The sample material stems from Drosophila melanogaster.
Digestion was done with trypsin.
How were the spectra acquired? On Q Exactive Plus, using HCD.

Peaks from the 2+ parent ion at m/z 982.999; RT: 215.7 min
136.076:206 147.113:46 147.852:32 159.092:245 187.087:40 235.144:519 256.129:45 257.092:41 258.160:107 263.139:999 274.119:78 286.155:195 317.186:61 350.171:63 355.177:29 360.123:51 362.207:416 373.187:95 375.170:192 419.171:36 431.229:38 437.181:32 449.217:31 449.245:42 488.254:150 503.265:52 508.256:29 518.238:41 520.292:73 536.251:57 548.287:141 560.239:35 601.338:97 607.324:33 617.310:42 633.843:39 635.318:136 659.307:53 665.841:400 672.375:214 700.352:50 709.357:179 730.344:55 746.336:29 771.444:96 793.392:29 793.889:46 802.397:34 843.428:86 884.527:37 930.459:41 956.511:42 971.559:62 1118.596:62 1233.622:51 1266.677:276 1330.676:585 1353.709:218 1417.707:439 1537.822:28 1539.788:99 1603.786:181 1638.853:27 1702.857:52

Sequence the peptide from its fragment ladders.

From precursor m/z 982.999 and charge 2+, the neutral mass comes to 1963.983 Da.

Starting from water plus a proton (19.018), the y series reads from the C-terminus:
y1 147.113: +128.095 = K
y2 375.170: +228.057 = C(+125.05)
y3 488.254: +113.084 = L/I
y4 601.338: +113.084 = L/I
y5 672.375: +71.037 = A
y6 771.444: +99.069 = V
y7 884.527: +113.083 = L/I
y8 971.559: +87.032 = S
y9 1118.596: +147.037 = M(+15.99)
y10 1233.622: +115.026 = D
y11 1330.676: +97.054 = P
y12 1417.707: +87.031 = S
y13 1603.786: +186.079 = W
y14 1702.857: +99.071 = V
Subtracting the last y ion from MH+: 262.13 = possibly V + Y

Here is the b series, read from the N-terminus and starting from a proton (1.007):
b2 263.139: +262.132 = possibly V + Y
b3 362.207: +99.068 = V
b4 548.287: +186.080 = W
b5 635.318: +87.031 = S

The steps fix <262.132>VWSPDM[Oxidation]SLVALLC[Nethylmaleimide]K, where a mass stands for residues that they leave open. Read L as L or I.

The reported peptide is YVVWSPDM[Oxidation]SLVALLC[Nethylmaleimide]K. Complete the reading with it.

262.132 = YV (calculated 262.132)
Its calculated mass is 1963.979 Da, and the precursor gives 1963.983.

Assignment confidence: 0.99
What each peak is: 136.076 [imm(Y)] | 147.113 [y1] | 159.092 [imm(W)] | 235.144 [a2] | 258.160 [internal-VW-28] | 263.139 [b2] | 274.119 [internal-WS] | 286.155 [internal-VW] | 355.177 [internal-VWS-18] | 360.123 [internal-PDM[Oxidation]] | 362.207 [b3] | 373.187 [internal-VWS] | 375.170 [y2] | 488.254 [y3] | 520.292 [a4] | 548.287 [b4] | 560.239 [internal-PDM[Oxidation]SL] | 601.338 [y4] | 607.324 [a5] | 617.310 [y10(2+)] | 633.843 [y11-64(2+)] | 635.318 [b5] | 659.307 [internal-PDM[Oxidation]SLV] | 665.841 [y11(2+)] | 672.375 [y5] | 700.352 [y12-18(2+)] | 709.357 [y12(2+)] | 771.444 [y6] | 793.392 [y13-18(2+)] | 793.889 [y13-17(2+)] | 802.397 [y13(2+)] | 884.527 [y7] | 971.559 [y8] | 1118.596 [y9] | 1233.622 [y10] | 1266.677 [y11-64] | 1330.676 [y11] | 1353.709 [y12-64] | 1417.707 [y12] | 1539.788 [y13-64] | 1603.786 [y13] | 1638.853 [y14-64] | 1702.857 [y14]